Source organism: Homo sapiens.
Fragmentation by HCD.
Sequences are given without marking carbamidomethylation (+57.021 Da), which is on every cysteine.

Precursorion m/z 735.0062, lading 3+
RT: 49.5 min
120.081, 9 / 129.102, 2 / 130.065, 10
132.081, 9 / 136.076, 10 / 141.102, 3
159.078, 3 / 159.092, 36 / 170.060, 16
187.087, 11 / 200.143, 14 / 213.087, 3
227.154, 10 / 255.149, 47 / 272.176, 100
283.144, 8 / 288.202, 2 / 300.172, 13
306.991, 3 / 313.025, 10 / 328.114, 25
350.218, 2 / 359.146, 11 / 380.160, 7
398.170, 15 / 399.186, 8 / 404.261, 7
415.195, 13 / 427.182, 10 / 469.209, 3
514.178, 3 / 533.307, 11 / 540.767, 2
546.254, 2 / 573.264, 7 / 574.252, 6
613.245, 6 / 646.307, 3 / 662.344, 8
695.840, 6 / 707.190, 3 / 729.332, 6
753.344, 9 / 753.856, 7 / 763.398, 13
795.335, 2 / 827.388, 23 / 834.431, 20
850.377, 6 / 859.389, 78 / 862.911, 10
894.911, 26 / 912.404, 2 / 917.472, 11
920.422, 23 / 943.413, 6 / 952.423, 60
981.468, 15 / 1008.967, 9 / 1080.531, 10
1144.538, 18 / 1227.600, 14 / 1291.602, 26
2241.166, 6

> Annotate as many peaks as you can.
272.176 → a2
859.389 → y14++
952.423 → y16++
159.092 → immonium W
1291.602 → y10
894.911 → y15++
328.114 → int(PDD)
920.422 → y16-CH4SO++
827.388 → y14-CH4SO++
834.431 → y7
1144.538 → y9
981.468 → y8
1227.600 → y10-CH4SO
763.398 → y6
300.172 → b2
415.195 → b3
533.307 → y4
917.472 → y8-CH4SO
136.076 → immonium Y
427.182 → int(PDDV)
862.911 → y15-CH4SO++
1080.531 → y9-CH4SO
1008.967 → y17++
753.344 → y12++
120.081 → immonium F
662.344 → y5
404.261 → y3
850.377 → y14-H2O++
729.332 → p-NH3+++
574.252 → int(PDDVF)
695.840 → y11++
943.413 → y16-H2O++
646.307 → y10++
213.087 → int(PD)
129.102 → y1-H2O
795.335 → b7-H2O
912.404 → b8

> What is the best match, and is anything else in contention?
* WIDAPDDVFYM[Oxidation]ATEETRK | 99%

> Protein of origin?
Metastasis-associated protein MTA1 (MTA1, Q13330), residues 650 to 667.